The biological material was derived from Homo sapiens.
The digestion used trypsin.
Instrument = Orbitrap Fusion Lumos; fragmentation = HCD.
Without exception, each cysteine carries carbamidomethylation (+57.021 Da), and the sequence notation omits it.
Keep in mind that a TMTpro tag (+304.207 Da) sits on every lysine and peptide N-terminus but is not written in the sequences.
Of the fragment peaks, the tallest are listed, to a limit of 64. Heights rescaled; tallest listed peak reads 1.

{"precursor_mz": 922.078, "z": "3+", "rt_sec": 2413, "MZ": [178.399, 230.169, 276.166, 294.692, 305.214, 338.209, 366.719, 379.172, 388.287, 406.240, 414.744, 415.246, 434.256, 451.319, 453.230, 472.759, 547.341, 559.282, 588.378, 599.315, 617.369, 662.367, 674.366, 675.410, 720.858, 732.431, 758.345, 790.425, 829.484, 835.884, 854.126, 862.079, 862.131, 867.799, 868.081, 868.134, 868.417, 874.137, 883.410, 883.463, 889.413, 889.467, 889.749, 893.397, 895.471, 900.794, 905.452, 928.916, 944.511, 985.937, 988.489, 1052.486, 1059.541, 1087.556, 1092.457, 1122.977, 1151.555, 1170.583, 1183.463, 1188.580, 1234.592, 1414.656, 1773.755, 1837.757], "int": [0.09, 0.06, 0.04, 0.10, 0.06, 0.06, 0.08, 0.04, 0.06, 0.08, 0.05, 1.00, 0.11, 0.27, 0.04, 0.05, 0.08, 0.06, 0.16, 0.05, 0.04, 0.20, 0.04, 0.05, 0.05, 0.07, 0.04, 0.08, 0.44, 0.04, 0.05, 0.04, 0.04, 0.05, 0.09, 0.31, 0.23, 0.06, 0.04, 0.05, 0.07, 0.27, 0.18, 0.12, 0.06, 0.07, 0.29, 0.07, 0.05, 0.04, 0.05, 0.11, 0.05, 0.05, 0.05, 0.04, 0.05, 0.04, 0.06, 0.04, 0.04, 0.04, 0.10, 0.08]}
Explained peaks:
ion	m/z
y(5)++	415.246
y(5)+	829.484
b(5)+	905.452
y(1)+	451.319
b(3)+	662.367
precursor-H3PO4+++ 13C	889.749
y(2)+	588.378
b(1)+	434.256
b(6)+	1052.486
y(2)++	294.692
b(2)+	547.341
b(4)+	790.425
y(5)-H2O++	406.240
b(13)-H3PO4+	1837.757
y(4)++	366.719
precursor-H3PO4+++	889.413
y(4)+	732.431
y(3)++	338.209
intact tag	305.214
y(6)++	472.759
b(7)+	1151.555
b(6)-CH4SO+	988.489
y(3)+	675.410
y(7)+	1059.541
y(6)+	944.511
b(7)-CH4SO+	1087.556
b(8)-H3PO4+	1234.592
y(8)+	1188.580
internal PGSH	379.172
y(11)-H3PO4++	758.345
Match: ELDQDM(ox)VT(ph)EDEDDPGSHK, probability 99%
Modifications: oxidation on M6 and phosphorylation on T8; Cleavages seen: 15 of 17; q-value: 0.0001; Protein match: Bromodomain adjacent to zinc finger domain protein 1A (BAZ1A, Q9NRL2); Protein's organism: Homo sapiens; Measured neutral mass: 2763.212 Da; Order not fixed by the main ion series: T8-D10